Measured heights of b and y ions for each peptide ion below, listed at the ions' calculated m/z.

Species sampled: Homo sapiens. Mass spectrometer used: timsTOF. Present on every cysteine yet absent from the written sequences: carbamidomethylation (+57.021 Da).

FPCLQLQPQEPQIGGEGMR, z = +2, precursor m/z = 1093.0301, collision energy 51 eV
[
(405.159, 33%) b3+
(518.243, 43%) b4+
(549.245, 55%) y5+
(606.266, 100%) y6+
(759.386, 41%) b6+
(887.444, 45%) b7+
(944.462, 16%) y9+
(1298.616, 27%) y12+
]

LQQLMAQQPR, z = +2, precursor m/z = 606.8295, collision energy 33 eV
[
(272.172, 49%) y2+
(370.208, 59%) b3+
(400.230, 54%) y3+
(528.289, 50%) y4+
(599.326, 100%) y5+
(730.366, 99%) y6+
(813.429, 46%) b7+
(843.451, 48%) y7+
(971.509, 87%) y8+
]

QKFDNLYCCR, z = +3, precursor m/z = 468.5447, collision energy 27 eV
[
(335.150, 25%) y2+
(404.229, 39%) b3+
(495.180, 100%) y3+
(519.256, 26%) b4+
(633.299, 15%) b5+
(658.244, 49%) y4+
(746.383, 24%) b6+
(771.328, 18%) y5+
]

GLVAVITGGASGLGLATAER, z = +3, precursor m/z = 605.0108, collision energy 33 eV
[
(270.181, 52%) b3+
(341.218, 45%) b4+
(375.199, 51%) y3+
(440.287, 62%) b5+
(444.251, 55%) y9++
(476.246, 74%) y4+
(547.283, 40%) y5+
(553.371, 78%) b6+
(630.831, 67%) y14++
(654.419, 8%) b7+
(660.367, 72%) y6+
(711.440, 16%) b8+
(717.389, 100%) y7+
(768.461, 33%) b9+
(772.426, 40%) y17++
(830.473, 45%) y8+
(839.499, 52%) b10+
(887.495, 57%) y9+
(926.531, 17%) b11+
(974.527, 54%) y10+
(983.552, 82%) b12+
(1045.564, 48%) y11+
(1102.585, 61%) y12+
(1159.607, 35%) y13+
(1543.844, 35%) y17+
]

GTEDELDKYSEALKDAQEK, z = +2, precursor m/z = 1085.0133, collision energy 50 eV
[
(475.251, 53%) y4+
(590.278, 99%) y5+
(645.273, 48%) b6+
(888.395, 50%) b8+
(1031.537, 100%) y9+
(1138.490, 26%) b10+
(1281.632, 45%) y11+
]

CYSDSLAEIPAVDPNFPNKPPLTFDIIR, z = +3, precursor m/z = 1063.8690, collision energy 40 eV
[
(324.101, 7%) b2+
(401.287, 41%) y3+
(411.133, 100%) b3+
(613.192, 53%) b5+
(726.276, 47%) b6+
(797.313, 60%) b7+
(884.991, 42%) y15++
(926.356, 41%) b8+
(992.039, 60%) y17++
(1039.440, 78%) b9+
(1071.620, 49%) y9+
(1076.083, 94%) y19++
(1132.625, 30%) y20++
(1197.147, 30%) y21++
(1232.665, 62%) y22++
]

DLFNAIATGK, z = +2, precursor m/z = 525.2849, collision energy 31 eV
[
(229.118, 67%) b2+
(305.182, 70%) y3+
(376.219, 100%) y4+
(489.303, 98%) y5+
(490.230, 13%) b4+
(560.340, 91%) y6+
(674.383, 27%) y7+
(821.452, 26%) y8+
]

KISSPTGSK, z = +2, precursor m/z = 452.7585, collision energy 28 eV
[
(234.145, 4%) y2+
(291.166, 10%) y3+
(329.218, 12%) b3+
(392.214, 11%) y4+
(416.250, 11%) b4+
(489.267, 44%) y5+
(576.299, 16%) y6+
(663.331, 100%) y7+
(671.372, 6%) b7+
(758.404, 6%) b8+
(776.415, 58%) y8+
]

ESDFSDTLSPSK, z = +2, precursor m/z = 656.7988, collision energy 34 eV
[
(331.198, 56%) y3+
(332.109, 100%) b3+
(418.230, 77%) y4+
(531.314, 48%) y5+
(632.361, 78%) y6+
(681.236, 41%) b6+
(747.388, 50%) y7+
(834.420, 46%) y8+
(981.489, 24%) y9+
(1096.516, 39%) y10+
(1183.548, 25%) y11+
]

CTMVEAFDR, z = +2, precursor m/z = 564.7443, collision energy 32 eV
[
(290.146, 29%) y2+
(393.126, 24%) b3+
(437.214, 59%) y3+
(492.194, 24%) b4+
(508.251, 38%) y4+
(637.294, 100%) y5+
(736.362, 65%) y6+
(867.403, 60%) y7+
(968.451, 18%) y8+
]